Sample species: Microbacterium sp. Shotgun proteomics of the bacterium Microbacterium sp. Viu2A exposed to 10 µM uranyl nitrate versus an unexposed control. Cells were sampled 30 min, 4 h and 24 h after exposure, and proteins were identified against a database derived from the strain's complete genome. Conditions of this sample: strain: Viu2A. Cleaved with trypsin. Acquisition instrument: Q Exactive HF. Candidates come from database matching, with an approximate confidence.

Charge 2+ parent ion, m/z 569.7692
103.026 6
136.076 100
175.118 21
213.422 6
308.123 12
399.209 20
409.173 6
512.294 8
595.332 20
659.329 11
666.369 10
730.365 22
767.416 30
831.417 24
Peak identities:
mz,ion
136.076,imm Y
175.118,y1
308.123,b3
399.209,y3
409.173,b4
512.294,y4
595.332,y5-64
659.329,y5
666.369,y6-64
730.365,y6
767.416,y7-64
831.417,y7
Likeliest peptide: SGYTAM[Oxidation]LSHR 85%; else SGYTSMLSHR 10%
More than one peptide fits the precursor and some of the fragments.
Mods: oxidation on M6; Calculated mass: 1137.5237 Da; Share of listed intensity explained: 96%; Protein: Phosphopyruvate hydratase (eno, A0ACD4B373); Residues: 355-364; Observed mass: 1137.524 Da; Order not shown by the fragments: S1-Y3, S8-H9